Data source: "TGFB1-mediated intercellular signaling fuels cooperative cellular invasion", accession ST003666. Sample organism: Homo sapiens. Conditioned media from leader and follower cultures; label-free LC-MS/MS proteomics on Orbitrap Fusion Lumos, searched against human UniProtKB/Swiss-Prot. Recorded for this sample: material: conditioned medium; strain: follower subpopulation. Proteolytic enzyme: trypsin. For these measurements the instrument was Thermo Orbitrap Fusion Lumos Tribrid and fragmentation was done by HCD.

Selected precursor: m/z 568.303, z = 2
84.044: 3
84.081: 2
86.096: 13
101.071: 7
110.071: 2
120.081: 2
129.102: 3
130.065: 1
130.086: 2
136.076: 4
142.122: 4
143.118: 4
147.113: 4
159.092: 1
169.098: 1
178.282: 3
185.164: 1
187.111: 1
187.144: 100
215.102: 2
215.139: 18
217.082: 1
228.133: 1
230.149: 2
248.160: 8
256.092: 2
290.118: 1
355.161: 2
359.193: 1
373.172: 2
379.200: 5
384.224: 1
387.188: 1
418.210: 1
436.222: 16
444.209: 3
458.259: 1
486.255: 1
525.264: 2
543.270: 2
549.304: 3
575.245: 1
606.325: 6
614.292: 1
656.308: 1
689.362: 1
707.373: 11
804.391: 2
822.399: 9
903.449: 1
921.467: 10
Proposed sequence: TIVDTGIGMTK
Reliability: low
Runners-up: TLVDTGIGMTK (low)
Peak identities (top candidate):
imm K-NH3	84.081
imm L/I	86.096
y1-H2O+	129.102
y1-NH3+	130.086
y1+	147.113
a2+	187.144
int VD	215.102
b2+	215.139
int DT	217.082
int GIG	228.133
y2-H2O+	230.149
y2+	248.160
int GMT	290.118
int VDTG	373.172
y3+	379.200
int DTGI	387.188
y4-H2O+	418.210
y4+	436.222
y5+	549.304
y6+	606.325
y7-H2O+	689.362
y7+	707.373
y8-H2O+	804.391
y8+	822.399
y9-H2O+	903.449
y9+	921.467